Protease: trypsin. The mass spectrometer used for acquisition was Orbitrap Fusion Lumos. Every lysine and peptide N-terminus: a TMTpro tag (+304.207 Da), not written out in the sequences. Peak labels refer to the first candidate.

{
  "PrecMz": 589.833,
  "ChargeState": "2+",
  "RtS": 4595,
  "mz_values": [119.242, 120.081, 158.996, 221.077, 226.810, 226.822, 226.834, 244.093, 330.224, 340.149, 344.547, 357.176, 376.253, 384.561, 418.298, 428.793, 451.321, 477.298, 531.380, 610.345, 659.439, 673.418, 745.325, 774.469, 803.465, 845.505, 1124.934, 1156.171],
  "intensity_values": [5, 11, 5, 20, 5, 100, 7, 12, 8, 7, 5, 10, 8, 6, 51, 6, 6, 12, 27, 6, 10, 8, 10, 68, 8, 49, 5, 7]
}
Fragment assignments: 221.077 y2 +SD, 418.298 b1 +I, 531.380 b2 +L, 659.439 b3 +Q, 774.469 b4 +D, 845.505 b5 +A, 244.093 internal QD, 357.176 internal LQD
Top hit: ILQDALSD
Assignment confidence: 99%
PTMs: only the fixed ones | Intensity explained: 51% | Bond coverage: 6 of 7 | Neutral mass: 1177.651 Da